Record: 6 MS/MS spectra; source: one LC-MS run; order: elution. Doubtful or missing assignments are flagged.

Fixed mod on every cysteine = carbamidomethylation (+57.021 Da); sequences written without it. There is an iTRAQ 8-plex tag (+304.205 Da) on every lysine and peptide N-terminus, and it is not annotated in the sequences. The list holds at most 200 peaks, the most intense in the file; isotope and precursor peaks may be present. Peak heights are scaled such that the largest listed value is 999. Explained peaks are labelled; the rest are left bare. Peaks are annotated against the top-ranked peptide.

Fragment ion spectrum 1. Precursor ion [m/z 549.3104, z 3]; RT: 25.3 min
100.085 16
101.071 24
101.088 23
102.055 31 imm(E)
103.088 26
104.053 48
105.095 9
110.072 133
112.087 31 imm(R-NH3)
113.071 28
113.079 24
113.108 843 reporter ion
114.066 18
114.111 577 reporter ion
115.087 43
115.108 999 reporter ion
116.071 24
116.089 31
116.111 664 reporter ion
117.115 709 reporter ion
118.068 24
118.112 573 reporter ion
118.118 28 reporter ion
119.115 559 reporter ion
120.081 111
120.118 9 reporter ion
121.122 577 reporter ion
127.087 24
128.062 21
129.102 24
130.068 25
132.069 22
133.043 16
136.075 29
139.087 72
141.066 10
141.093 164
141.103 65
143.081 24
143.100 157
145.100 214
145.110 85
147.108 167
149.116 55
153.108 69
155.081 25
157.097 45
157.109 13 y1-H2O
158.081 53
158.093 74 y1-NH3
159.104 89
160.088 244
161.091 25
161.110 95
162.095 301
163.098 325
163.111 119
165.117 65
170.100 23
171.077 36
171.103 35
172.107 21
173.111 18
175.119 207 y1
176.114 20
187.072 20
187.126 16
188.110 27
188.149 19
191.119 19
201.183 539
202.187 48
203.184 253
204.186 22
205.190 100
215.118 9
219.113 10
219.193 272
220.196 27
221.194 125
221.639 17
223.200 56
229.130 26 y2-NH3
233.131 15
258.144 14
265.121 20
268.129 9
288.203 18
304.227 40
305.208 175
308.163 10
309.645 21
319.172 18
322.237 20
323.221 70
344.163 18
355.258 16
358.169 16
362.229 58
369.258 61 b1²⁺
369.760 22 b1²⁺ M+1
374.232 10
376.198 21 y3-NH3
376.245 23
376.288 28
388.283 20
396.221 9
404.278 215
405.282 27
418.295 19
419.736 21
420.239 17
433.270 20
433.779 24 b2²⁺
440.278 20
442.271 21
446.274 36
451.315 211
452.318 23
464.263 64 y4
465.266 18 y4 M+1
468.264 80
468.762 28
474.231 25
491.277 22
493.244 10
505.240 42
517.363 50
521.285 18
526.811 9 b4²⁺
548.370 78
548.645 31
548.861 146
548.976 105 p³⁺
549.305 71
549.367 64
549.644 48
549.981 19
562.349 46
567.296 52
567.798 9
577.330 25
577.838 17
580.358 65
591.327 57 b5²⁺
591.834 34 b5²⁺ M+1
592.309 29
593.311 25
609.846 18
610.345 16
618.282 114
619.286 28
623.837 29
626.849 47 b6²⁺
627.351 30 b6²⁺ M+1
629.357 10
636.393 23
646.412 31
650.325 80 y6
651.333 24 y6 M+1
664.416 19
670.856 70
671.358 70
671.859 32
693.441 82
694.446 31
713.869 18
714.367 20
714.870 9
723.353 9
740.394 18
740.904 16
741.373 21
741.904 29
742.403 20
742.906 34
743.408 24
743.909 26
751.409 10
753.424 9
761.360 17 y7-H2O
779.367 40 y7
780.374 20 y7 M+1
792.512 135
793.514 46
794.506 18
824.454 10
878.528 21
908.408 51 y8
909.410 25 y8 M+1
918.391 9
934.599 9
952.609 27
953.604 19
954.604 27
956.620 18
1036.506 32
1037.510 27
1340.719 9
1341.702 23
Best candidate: KEEGEAFAR with an M+1 precursor
P(correct): 85%
PTMs: only the fixed ones
Bond coverage: 7 of 8
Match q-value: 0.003

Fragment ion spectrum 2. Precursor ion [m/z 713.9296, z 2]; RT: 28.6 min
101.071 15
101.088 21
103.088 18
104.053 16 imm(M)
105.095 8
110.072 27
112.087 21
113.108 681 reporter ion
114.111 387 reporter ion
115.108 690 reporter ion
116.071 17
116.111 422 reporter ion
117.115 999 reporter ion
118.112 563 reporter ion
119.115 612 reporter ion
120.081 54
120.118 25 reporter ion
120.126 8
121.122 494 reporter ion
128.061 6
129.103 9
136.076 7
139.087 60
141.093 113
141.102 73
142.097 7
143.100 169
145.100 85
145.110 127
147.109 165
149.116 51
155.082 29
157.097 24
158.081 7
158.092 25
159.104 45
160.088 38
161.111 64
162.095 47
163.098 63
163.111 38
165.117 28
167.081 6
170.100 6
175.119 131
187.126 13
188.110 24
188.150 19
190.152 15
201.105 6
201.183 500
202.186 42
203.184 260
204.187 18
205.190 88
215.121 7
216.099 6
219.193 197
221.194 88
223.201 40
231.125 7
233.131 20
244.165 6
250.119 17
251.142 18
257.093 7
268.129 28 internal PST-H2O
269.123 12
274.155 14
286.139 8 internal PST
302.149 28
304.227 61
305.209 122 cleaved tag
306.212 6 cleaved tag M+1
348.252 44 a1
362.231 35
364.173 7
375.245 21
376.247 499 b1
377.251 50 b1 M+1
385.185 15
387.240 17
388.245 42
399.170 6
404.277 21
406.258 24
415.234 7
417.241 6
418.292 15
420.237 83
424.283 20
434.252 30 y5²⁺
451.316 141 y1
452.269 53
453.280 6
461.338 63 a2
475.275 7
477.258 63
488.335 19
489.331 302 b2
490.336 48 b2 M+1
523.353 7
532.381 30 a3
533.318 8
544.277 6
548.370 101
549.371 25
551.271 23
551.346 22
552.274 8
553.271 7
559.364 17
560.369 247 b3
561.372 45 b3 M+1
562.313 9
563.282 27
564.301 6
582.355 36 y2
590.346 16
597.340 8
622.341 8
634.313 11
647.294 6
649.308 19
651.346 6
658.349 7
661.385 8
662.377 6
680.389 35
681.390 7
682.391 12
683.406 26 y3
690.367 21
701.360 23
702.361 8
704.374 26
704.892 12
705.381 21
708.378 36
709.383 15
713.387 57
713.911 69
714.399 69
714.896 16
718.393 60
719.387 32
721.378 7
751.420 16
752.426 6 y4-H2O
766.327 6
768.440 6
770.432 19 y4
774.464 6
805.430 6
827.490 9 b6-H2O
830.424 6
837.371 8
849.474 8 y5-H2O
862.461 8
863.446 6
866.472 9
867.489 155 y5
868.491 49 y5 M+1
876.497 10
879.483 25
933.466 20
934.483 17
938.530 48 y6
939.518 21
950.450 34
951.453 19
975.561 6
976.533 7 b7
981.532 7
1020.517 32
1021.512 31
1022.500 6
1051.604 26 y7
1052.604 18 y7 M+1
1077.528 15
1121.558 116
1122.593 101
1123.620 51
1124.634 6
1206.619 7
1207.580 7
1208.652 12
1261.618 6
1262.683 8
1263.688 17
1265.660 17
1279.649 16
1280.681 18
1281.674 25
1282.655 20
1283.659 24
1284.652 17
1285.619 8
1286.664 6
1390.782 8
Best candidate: ALAPSTMK
P(correct): 99%
PTMs: only the fixed ones
Bond coverage: 7 of 7
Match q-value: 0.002
Cleavage: one end was not made by the enzyme

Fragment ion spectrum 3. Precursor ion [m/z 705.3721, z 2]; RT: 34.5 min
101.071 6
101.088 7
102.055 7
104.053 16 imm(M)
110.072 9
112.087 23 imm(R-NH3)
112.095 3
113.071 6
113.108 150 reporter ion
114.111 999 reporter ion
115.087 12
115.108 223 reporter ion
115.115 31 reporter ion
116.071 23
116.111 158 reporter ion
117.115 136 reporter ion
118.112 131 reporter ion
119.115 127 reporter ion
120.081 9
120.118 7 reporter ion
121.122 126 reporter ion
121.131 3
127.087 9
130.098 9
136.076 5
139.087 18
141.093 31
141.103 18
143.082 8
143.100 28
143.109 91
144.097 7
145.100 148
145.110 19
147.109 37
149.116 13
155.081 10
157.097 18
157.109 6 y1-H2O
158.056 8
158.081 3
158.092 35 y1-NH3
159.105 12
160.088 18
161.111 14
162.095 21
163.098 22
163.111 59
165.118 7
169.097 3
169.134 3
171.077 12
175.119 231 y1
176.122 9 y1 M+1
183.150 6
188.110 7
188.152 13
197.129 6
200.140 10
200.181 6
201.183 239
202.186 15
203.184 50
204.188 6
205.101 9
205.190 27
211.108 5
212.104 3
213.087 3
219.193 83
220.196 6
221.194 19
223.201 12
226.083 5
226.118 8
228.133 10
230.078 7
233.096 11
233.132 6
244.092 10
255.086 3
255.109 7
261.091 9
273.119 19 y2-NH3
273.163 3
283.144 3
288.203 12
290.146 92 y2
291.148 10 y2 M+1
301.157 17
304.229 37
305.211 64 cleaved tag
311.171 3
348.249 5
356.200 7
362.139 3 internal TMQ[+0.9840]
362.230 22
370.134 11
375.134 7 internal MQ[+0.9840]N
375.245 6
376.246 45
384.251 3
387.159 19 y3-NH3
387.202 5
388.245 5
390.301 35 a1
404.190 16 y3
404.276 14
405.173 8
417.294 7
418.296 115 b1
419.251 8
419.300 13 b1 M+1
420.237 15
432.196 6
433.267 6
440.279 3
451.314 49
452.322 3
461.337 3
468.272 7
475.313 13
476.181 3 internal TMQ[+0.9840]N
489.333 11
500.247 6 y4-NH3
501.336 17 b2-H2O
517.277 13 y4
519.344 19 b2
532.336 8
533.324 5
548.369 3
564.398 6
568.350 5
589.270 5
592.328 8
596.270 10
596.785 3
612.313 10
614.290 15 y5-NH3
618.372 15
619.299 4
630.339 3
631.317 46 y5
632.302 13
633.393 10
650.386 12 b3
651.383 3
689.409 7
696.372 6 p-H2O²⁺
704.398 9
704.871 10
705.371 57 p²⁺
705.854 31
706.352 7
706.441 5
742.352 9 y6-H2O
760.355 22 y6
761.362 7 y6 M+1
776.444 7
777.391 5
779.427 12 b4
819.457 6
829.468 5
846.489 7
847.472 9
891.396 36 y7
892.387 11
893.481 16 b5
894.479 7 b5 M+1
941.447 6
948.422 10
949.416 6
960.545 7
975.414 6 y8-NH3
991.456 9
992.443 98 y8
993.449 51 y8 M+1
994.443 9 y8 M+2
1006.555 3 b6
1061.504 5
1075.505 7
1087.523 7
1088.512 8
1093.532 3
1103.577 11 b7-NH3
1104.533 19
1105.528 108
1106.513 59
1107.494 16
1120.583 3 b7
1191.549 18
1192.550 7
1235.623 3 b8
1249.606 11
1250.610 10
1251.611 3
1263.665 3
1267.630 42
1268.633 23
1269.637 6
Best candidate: ITMQ[+0.9840]NLNDR
P(correct): 90%
Could also be: LTMQ[+0.9840]NLNDR, probability 10%
I/L variants: identical fragment masses.
PTMs: deamidation on Q4
Bond coverage: 8 of 8
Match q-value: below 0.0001

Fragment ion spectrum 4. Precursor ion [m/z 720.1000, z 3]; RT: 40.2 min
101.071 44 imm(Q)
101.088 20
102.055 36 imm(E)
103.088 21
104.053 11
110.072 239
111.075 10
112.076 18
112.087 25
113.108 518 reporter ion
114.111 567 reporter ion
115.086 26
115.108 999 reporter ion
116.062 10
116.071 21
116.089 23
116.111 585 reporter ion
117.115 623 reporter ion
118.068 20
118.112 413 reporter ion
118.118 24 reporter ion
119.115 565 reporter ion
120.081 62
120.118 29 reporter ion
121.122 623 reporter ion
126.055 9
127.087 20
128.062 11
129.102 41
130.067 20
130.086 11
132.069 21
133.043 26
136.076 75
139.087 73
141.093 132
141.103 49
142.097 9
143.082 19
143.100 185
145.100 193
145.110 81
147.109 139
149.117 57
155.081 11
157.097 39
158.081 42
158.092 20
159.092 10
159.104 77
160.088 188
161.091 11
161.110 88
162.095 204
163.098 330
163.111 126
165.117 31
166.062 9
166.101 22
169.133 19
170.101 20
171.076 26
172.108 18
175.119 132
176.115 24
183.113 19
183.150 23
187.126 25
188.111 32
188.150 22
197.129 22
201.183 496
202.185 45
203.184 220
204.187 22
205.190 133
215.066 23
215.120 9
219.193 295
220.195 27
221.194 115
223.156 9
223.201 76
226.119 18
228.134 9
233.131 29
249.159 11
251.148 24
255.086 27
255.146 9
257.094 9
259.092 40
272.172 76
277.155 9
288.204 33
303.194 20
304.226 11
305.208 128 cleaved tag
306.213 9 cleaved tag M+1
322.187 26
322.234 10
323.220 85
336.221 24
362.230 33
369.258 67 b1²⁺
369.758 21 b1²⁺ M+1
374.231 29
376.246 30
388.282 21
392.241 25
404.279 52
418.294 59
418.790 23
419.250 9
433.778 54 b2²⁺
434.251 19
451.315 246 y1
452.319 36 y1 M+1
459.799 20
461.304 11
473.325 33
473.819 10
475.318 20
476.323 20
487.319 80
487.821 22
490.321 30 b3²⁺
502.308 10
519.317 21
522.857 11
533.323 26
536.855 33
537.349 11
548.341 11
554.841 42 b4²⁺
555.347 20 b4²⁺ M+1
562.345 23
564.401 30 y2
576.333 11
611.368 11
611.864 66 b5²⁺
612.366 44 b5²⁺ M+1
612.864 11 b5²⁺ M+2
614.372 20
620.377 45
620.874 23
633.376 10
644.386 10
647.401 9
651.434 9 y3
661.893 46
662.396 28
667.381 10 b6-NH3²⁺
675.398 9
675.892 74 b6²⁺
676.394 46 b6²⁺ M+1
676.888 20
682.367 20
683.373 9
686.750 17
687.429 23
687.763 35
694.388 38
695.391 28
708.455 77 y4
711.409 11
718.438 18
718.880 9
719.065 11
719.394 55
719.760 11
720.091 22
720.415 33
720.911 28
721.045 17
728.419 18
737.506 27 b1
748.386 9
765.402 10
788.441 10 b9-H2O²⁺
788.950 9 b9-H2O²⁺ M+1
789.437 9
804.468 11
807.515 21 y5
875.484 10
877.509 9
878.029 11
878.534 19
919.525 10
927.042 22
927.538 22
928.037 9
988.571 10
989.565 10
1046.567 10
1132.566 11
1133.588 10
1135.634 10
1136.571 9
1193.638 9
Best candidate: KELENQVGSLK with an M+1 precursor
P(correct): 90%
PTMs: only the fixed ones
Bond coverage: 10 of 10
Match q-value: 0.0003

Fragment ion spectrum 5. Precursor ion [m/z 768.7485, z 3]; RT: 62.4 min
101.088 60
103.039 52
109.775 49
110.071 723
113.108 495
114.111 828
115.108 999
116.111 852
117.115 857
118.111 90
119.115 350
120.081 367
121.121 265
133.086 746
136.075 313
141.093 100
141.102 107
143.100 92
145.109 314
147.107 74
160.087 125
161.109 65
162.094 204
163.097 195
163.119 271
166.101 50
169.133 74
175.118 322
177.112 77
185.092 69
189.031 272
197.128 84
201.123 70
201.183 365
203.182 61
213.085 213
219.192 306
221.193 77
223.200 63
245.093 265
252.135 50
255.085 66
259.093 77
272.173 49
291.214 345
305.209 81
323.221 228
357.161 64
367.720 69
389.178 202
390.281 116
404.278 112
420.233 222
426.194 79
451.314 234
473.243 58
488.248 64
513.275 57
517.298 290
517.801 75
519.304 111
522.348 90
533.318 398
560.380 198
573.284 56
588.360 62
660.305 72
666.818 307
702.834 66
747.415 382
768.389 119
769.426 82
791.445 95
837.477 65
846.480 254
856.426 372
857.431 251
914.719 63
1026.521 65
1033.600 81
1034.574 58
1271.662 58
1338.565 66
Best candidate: unidentified

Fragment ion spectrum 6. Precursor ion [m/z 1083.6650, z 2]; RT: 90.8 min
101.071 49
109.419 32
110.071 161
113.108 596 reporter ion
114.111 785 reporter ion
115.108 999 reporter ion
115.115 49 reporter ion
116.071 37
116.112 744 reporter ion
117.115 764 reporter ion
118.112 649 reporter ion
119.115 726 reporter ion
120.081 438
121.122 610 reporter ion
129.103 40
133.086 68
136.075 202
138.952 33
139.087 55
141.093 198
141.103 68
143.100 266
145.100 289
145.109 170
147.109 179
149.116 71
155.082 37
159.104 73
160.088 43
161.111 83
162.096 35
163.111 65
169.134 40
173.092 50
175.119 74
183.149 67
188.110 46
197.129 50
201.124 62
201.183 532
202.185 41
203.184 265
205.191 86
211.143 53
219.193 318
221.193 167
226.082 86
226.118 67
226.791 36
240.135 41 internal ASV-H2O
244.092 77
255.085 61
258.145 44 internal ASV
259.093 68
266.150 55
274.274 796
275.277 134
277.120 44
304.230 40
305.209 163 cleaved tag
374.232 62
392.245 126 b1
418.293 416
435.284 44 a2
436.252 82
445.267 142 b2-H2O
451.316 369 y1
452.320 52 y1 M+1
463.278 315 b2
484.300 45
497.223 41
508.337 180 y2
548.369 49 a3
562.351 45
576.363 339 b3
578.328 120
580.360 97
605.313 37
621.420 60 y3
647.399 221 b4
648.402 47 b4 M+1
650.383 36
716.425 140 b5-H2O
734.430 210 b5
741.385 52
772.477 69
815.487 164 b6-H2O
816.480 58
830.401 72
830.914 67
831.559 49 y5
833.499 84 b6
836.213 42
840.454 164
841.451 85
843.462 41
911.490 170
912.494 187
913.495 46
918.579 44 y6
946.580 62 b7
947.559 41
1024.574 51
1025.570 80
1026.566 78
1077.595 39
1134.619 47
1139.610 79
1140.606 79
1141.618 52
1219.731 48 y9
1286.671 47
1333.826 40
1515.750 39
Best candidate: SALASVIMGLSPILGK with an M+1 precursor
P(correct): 99%
PTMs: only the fixed ones
Bond coverage: 12 of 15
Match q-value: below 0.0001

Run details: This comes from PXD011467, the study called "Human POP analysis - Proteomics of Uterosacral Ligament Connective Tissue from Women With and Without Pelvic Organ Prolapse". Species of origin: Homo sapiens. Conditions of this sample: material: uterosacral ligament connective tissue. Protein cleavage by trypsin. The instrument in this experiment was Q Exactive.